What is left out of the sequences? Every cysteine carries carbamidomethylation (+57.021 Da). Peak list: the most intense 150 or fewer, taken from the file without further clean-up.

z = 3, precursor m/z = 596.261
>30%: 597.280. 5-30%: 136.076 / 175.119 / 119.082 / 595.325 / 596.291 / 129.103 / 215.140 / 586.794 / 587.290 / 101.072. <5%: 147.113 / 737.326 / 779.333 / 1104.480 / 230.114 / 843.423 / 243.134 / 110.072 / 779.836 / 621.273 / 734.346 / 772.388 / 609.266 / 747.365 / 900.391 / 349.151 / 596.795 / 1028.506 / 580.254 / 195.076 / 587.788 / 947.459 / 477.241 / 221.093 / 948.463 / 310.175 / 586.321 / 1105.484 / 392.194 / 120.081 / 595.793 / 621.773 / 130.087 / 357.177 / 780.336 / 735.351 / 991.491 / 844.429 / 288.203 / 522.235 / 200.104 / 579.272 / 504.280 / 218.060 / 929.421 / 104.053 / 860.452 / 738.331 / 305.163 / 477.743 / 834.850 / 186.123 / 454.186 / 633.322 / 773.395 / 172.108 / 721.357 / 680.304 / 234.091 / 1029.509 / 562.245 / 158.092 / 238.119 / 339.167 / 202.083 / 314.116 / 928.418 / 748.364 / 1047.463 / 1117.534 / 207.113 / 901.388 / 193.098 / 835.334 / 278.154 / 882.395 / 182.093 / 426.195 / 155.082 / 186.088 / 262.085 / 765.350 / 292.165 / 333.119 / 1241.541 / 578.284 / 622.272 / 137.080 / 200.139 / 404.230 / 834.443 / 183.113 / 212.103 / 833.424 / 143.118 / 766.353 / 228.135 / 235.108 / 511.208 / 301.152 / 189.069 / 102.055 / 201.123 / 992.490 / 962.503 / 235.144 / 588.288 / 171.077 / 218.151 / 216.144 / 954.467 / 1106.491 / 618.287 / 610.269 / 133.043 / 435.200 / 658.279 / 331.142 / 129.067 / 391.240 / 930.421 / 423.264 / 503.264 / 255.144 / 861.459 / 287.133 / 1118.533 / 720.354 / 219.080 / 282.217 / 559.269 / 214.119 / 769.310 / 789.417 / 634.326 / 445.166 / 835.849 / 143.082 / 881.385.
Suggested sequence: TQGCVHGFYGASSMER, probability 0.99
Modified residues: only the fixed ones
Chemical formula: C74H111N23O25S2
Explained intensity: 24%
Backbone bonds with an ion: 12 of 15
Observed mass: 1785.761 Da
Residues the ladder does not order: T1-Q2, C4-V5, M14-E15
Annotation: [(101.072, "imm. Q"), (102.055, "imm. E"), (104.053, "imm. M"), (110.072, "imm. H"), (120.081, "imm. F"), (133.043, "imm. C(cam)"), (136.076, "imm. Y"), (137.080, "imm. Y isotope"), (158.092, "y1-NH3"), (175.119, "y1"), (212.103, "b2-H2O"), (230.114, "b2"), (287.133, "b3"), (435.200, "y3"), (454.186, "int(GCVH)"), (522.235, "y4"), (609.266, "y5"), (610.269, "y5 isotope"), (621.273, "y11++"), (621.773, "y11++ isotope"), (622.272, "y11++ 2nd isotope"), (680.304, "y6"), (737.326, "y7"), (738.331, "y7 isotope"), (779.333, "y14++"), (779.836, "y14++ isotope"), (780.336, "y14++ 2nd isotope"), (834.850, "y15-NH3++"), (900.391, "y8"), (901.388, "y8 isotope"), (1047.463, "y9"), (1104.480, "y10"), (1105.484, "y10 isotope"), (1106.491, "y10 2nd isotope"), (1241.541, "y11")]
Another precursor seems to contribute: LENVSNEWAK (2+), giving y1 147.113, y2 218.151, b2 243.134, b3 357.177, y3 404.230, y6 734.346, y8 947.459

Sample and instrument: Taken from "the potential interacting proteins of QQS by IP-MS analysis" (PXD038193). organism=Arabidopsis thaliana. Proteins were subjected to digestion with trypsin. Peptides were fragmented with HCD and the spectra were recorded on LTQ.